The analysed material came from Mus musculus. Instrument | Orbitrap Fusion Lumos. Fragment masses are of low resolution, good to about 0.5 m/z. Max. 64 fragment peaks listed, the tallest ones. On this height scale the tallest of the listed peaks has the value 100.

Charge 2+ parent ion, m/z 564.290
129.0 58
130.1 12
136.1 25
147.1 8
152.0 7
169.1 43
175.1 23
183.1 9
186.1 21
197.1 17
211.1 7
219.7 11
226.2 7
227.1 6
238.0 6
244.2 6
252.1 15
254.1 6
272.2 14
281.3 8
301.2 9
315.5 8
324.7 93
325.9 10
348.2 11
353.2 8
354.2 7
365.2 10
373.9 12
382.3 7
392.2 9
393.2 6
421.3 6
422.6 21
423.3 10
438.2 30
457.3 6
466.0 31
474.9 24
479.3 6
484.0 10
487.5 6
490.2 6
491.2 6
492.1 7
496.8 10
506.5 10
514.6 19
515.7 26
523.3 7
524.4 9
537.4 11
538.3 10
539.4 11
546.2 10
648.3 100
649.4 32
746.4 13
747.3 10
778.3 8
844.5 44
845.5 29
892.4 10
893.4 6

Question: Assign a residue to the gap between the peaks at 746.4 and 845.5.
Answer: Observed 99.1, residue mass 99.1, matched to valine (V).

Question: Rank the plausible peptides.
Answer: GKPVPIHGS[+79.9663]R (99%)

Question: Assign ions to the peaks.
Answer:
- 648.3: y6-H3PO4
- 324.7: y6-H3PO4^2
- 844.5: y8-H3PO4
- 169.1: b2-NH3
- 438.2: y4-H3PO4
- 845.5: y7
- 175.1: y1
- 186.1: b2
- 746.4: y6
- 373.9: y6^2
- 301.2: y3-H3PO4
- 382.3: b4
- 244.2: y2-H3PO4
- 479.3: b5

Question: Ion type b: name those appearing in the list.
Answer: b2, b4 and b5.